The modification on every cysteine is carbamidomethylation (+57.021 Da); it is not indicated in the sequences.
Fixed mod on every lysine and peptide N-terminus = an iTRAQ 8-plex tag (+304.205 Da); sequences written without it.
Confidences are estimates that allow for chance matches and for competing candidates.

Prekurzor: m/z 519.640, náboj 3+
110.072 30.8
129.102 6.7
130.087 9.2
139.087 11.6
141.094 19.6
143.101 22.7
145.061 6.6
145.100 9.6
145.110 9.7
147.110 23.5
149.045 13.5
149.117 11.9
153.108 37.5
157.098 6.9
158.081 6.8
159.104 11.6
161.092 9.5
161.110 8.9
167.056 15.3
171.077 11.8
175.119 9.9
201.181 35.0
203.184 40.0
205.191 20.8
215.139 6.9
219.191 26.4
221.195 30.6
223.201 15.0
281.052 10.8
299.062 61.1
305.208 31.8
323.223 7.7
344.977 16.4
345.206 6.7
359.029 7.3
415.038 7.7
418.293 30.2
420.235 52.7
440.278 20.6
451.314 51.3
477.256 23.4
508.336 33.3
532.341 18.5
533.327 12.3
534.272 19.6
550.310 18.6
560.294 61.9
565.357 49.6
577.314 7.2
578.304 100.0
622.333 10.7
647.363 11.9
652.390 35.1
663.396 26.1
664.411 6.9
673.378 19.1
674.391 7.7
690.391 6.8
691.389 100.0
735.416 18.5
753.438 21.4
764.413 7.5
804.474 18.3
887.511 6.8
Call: DGTLLTSGGK (almost certain)
Mods: only the fixed ones
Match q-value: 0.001
Measured neutral mass: 1555.898 Da
What each peak is: {"145.061": "SG internal", "215.139": "TL internal", "305.208": "tag ion", "420.235": "b1", "451.314": "y1", "477.256": "b2", "508.336": "y2", "550.310": "a3", "560.294": "b3-H2O", "565.357": "y3", "578.304": "b3", "652.390": "y4", "663.396": "a4", "673.378": "b4-H2O", "691.389": "b4", "735.416": "y5-H2O", "753.438": "y5", "804.474": "b5", "887.511": "b6-H2O"}

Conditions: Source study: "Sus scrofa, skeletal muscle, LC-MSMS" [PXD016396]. Sample organism: Sus scrofa domesticus. Conditions of this sample: run type: fraction series; strain: Duroc x Landrace x Large White crossbred; material: longissimus dorsi skeletal muscle; multiplexed diets: control (1.31% lysine), lysine deficiency (0.83% lysine), lysine rescue, pooled reference; fraction: 12. For digestion, trypsin was used. Instrument: Orbitrap Fusion; fragmentation: HCD.